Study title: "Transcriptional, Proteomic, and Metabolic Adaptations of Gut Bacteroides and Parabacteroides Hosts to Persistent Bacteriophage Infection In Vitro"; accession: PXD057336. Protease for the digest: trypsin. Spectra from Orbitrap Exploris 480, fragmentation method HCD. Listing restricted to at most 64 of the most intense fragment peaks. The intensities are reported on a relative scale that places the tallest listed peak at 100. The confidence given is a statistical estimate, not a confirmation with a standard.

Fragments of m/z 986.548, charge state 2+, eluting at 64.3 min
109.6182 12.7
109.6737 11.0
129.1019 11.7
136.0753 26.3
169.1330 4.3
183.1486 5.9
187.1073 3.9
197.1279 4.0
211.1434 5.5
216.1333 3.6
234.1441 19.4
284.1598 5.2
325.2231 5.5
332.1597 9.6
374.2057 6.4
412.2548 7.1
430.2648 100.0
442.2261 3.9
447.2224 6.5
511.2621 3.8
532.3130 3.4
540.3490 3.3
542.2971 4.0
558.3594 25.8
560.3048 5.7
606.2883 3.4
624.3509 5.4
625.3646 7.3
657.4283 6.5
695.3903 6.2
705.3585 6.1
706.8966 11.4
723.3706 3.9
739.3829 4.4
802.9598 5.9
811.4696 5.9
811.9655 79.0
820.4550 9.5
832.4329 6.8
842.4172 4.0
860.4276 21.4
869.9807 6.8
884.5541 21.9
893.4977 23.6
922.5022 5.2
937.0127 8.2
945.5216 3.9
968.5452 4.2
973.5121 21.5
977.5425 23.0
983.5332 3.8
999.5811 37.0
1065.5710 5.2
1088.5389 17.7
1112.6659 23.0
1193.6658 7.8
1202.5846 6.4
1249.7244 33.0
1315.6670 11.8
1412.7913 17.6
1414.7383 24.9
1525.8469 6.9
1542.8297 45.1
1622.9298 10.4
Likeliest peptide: VSYPIYHIN(+0.98)NIVKPVSK
Confidence: firm, 99%
Chemical formula: C93H146N22O25; Theoretical neutral mass: 1971.0829 Da; Share of listed intensity explained: 90%; Bond coverage: 14 of 16; Species: Bacteroides intestinalis; Neutral mass: 1971.081 Da; Order not fixed by the main ion series: P14-V15, S16-K17
Marked peaks: 234.1441 = y2, 430.2648 = y4, 558.3594 = y5, 657.4283 = y6, 884.5541 = y8, 999.5811 = y9, 1112.6659 = y10, 1249.7244 = y11, 625.3646 = y11²⁺, 1412.7913 = y12, 706.8966 = y12²⁺, 1622.9298 = y14, 811.9655 = y14²⁺, 893.4977 = y15²⁺, 937.0127 = y16²⁺, 187.1073 = b2, 447.2224 = b4, 560.3048 = b5, 723.3706 = b6, 860.4276 = b7, 973.5121 = b8, 1088.5389 = b9, 1202.5846 = b10, 1315.6670 = b11, 1414.7383 = b12, 1542.8297 = b13, 869.9807 = b15²⁺, 129.1019 = y1-H2O, 216.1333 = y2-H2O, 412.2548 = y4-H2O, 540.3490 = y5-H2O, 802.9598 = y14-H2O²⁺, 332.1597 = b3-H2O, 542.2971 = b5-H2O, 705.3585 = b6-H2O, 842.4172 = b7-H2O, 532.3130 = a5, 832.4329 = a7, 945.5216 = a8, 977.5425 = precursor-H2O²⁺, 169.1330 = int. PV-CO, 183.1486 = int. PI-CO, 197.1279 = int. PV, 211.1434 = int. PI, 284.1598 = int. PVS, 325.2231 = int. VKP, 374.2057 = int. YPI, 442.2261 = int. N(+0.98)NIV, 511.2621 = int. PIYH, 624.3509 = int. PIYHI, 136.0753 = Imm-Y